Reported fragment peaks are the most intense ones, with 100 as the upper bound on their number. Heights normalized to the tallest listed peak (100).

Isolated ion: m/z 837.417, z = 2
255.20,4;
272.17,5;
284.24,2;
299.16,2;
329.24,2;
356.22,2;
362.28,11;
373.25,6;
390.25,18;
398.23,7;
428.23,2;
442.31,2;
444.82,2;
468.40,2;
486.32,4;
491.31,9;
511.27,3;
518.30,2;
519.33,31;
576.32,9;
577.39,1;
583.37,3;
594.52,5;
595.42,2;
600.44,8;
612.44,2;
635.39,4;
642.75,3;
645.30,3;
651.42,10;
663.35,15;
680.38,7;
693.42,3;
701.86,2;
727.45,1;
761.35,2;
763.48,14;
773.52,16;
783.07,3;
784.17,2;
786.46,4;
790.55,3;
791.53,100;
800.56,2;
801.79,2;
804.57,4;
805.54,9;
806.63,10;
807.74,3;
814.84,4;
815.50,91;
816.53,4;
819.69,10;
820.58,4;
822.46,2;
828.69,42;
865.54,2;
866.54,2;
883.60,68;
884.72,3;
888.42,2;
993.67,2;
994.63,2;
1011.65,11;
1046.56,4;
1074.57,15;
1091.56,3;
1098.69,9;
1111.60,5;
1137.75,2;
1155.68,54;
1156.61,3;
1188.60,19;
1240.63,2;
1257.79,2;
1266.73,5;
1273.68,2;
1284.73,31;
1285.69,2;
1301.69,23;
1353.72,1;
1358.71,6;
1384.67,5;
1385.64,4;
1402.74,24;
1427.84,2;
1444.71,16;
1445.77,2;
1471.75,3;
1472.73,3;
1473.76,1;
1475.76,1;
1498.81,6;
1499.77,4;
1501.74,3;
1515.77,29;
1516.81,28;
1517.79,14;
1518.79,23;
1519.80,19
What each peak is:
791.53 → b5
883.60 → y7
1155.68 → y10
828.69 → precursor-H2O++
1284.73 → y11
519.33 → b2
1402.74 → b10
1301.69 → b9
1188.60 → b8
390.25 → b1
773.52 → b5-H2O
663.35 → b4
1074.57 → b7
763.48 → a5
1011.65 → y8
362.28 → a1
491.31 → a2
1098.69 → y9
576.32 → b3
600.44 → y5
373.25 → y3
1384.67 → b10-H2O
272.17 → y2
1266.73 → y11-H2O
1046.56 → a7
786.46 → y6
635.39 → a4
486.32 → y4
1499.77 → b11
255.20 → y2-NH3
1156.61 → y10 isotope
583.37 → y5-NH3
1471.75 → a11
645.30 → b4-H2O
884.72 → y7 isotope
1285.69 → y11 isotope
994.63 → y8-NH3
888.42 → b6
866.54 → y7-NH3
577.39 → b3 isotope
Peptide candidates:
* [TMT6plex]-C[Carbamidomethyl]EGSQPWNLTPR - 0.99
Modified residues: a TMT 6/10/11-plex tag on the N-terminus and carbamidomethylation on C1 | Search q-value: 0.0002 | Protein: Phosphorylase b kinase gamma catalytic chain, liver/testis isoform (PHKG2, P15735) | Protein's organism: Homo sapiens | Observed mass: 1672.819 Da

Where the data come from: Sample species: Homo sapiens. The sample: run type: fraction series; strain: Jurkat; material: cells; health: T-cell acute lymphoblastic leukemia cell line; time: 4 hours; tmt channels: vehicle (DMSO) x3, ALV1 1 µM, ALV2 1 µM; fraction: 20. For digestion, trypsin was used. The peptide ions were fragmented by CID; the mass spectrometer was Orbitrap Fusion Lumos. Fragment masses are of low resolution, good to about 0.5 m/z.